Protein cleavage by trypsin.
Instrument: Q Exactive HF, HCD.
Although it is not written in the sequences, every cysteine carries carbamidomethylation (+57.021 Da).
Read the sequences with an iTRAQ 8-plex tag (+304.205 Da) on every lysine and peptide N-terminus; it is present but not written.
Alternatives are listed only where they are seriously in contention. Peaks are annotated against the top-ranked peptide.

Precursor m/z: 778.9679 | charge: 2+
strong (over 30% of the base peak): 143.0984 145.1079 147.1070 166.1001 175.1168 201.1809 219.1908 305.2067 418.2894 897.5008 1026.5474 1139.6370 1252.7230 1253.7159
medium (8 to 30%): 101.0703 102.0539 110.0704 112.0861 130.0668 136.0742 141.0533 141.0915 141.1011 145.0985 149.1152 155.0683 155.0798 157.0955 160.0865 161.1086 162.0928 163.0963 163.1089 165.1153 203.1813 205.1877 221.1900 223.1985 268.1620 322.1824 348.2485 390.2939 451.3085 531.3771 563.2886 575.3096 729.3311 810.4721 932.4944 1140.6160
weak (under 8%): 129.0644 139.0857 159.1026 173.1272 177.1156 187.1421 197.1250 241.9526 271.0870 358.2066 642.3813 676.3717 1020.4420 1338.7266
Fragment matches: y1 (175.12); y6 (642.38); y8 (810.47); y9 (897.50); y10 (1026.55); y11 (1139.64); b1 (418.29); b2 (531.38); y3-NH3 (358.21); a1 (390.29); int. PGI (268.16); Imm-E (102.05); Imm-R-NH3 (112.09); tag ion (305.21)
Top hit: LIESPAPGIISR
Certainty: 99%
Other contenders: nothing close
Modifications: only the fixed ones
Calculated monoisotopic mass: 1555.9240 Da
Precursor mass error: -1.8 ppm
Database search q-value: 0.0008
Residues whose order the peaks leave open: P5-A6, P7-S11